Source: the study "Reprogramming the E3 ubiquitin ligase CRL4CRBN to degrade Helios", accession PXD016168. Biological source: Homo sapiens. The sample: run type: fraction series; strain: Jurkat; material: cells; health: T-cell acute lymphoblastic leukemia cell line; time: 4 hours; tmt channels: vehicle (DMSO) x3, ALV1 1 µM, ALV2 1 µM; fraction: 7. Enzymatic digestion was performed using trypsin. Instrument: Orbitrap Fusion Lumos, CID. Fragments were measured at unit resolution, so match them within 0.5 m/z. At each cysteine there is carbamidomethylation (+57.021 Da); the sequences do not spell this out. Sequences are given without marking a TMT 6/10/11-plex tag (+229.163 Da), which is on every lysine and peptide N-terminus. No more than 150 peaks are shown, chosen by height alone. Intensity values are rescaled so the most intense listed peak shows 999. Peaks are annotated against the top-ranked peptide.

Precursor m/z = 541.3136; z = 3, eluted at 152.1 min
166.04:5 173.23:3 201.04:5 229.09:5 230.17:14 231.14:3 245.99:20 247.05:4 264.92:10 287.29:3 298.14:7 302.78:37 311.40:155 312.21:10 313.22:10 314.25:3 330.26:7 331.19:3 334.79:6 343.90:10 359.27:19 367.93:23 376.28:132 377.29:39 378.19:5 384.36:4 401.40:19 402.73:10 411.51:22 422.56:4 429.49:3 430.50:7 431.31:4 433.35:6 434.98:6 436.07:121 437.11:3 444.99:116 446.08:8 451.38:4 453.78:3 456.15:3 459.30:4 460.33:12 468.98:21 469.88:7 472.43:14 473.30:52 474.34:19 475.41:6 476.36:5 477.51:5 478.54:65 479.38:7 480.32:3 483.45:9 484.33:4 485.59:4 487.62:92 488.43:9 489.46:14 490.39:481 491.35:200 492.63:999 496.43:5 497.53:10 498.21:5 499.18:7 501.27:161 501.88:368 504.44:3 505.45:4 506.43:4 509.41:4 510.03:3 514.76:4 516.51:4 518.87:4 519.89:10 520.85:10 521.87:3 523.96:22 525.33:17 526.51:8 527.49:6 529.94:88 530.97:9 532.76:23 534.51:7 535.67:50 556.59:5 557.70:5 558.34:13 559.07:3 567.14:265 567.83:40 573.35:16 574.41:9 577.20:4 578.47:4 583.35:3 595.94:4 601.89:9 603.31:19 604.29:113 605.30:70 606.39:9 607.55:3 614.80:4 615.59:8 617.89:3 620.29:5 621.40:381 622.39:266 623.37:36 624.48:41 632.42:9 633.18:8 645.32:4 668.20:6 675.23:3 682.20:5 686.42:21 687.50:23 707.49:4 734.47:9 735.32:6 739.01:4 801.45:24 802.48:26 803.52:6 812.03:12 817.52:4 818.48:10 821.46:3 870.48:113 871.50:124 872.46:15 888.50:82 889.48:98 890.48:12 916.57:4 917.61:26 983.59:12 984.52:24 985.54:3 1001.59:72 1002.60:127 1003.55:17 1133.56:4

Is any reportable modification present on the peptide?
No modifications to list.

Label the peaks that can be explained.
y3++ (311.40), y4++ (367.93), y1 (376.28), y1 isotope (377.29), y5++ (411.51), b6++ (444.99), y6++ (468.98), y2-NH3 (473.30), y2-NH3 isotope (474.34), y2 (490.39), y2 isotope (491.35), b7-H2O++ (492.63), b7++ (501.27), precursor-H2O+++ (535.67), b8++ or y8-H2O++ (567.14), y3-NH3 (604.29), y3 (621.40), b4 (686.42), b5 (801.45), b6-H2O (870.48), b6 (888.50), b7 (1001.59)

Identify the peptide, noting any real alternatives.
ELTIDSIMNK
Reliability: 99%
Other contenders: none